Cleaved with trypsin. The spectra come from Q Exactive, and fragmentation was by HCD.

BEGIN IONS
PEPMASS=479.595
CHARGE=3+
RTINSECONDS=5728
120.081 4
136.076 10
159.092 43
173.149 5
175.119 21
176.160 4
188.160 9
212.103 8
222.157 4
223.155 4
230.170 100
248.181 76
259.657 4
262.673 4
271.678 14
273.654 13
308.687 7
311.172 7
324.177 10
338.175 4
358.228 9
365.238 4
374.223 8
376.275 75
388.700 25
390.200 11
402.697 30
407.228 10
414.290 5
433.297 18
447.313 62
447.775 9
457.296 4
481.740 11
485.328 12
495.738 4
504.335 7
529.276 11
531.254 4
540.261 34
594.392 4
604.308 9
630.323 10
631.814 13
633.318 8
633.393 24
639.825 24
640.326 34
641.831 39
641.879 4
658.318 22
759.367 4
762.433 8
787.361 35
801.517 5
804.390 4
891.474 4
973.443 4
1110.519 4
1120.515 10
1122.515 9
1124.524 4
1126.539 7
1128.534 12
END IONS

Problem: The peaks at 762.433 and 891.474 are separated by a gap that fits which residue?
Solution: Delta = 129.041; match: glutamate (E) (residue mass 129.043).

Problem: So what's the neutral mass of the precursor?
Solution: With 1.00728 as the proton mass, (m/z − 1.00728) × 3 = 1435.763 Da.

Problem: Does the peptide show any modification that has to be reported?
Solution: Yes, report a TMT 6/10/11-plex tag on the N-terminus, carbamidomethylation on C1 and a TMT 6/10/11-plex tag on K7.

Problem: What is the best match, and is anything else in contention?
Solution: [+229.1629]-C[+57.0215]REEWAK[+229.1629], 0.99

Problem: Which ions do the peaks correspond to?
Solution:
m/z 230.17: cleaved tag
m/z 376.28: y(1)
m/z 447.31: y(2)
m/z 159.09: immonium W
m/z 787.36: b(4)-NH3
m/z 402.70: b(4)^2+
m/z 633.39: y(3)
m/z 658.32: b(3)-NH3
m/z 273.65: b(2)^2+
m/z 529.28: b(2)-NH3
m/z 390.20: b(1)
m/z 762.43: y(4)
m/z 308.69: y(3)-NH3^2+
m/z 804.39: b(4)
m/z 338.18: b(3)^2+
m/z 495.74: b(5)^2+
m/z 891.47: y(5)
m/z 973.44: b(5)-NH3
m/z 531.25: b(6)^2+